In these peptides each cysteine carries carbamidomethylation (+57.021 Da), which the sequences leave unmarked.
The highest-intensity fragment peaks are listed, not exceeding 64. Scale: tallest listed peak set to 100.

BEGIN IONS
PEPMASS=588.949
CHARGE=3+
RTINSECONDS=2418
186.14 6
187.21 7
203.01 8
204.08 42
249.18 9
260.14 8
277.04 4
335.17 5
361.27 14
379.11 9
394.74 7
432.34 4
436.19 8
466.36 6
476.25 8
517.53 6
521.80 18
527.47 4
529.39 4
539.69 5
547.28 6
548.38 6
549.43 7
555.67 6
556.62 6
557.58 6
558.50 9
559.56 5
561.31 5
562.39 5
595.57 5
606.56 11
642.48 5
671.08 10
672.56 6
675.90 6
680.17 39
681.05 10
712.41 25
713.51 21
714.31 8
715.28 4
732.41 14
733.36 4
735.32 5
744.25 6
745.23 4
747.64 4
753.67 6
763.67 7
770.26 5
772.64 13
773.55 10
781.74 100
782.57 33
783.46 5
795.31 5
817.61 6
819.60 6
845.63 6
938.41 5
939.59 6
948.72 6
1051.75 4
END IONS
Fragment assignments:
| m/z | ion |
|---|---|
| 781.74 | b13^2 or y13^2 |
| 204.08 | y2 |
| 680.17 | y11^2 |
| 521.80 | y13^3 |
| 732.41 | y6 |
| 606.56 | y10^2 |
| 671.08 | y11-H2O^2 |
| 379.11 | a4 |
| 203.01 | b2 |
| 260.14 | b3 |
| 466.36 | y4 |
| 733.36 | y6 isotope |
Call: SDGFFTHKLHEFDGK
Posterior probability: 0.99
Molecular formula: C81H113N21O24; Bond coverage: 7 of 14; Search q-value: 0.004; Neutral mass: 1763.825 Da

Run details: Material from Ovis aries was analysed. Conditions of this sample: strain: Ile-de-France; material: granulosa cells from preovulatory follicles; fraction: gel band 1. enzyme=trypsin. Run on LTQ Orbitrap Velos. The fragment scans are low resolution (about ±0.5 m/z).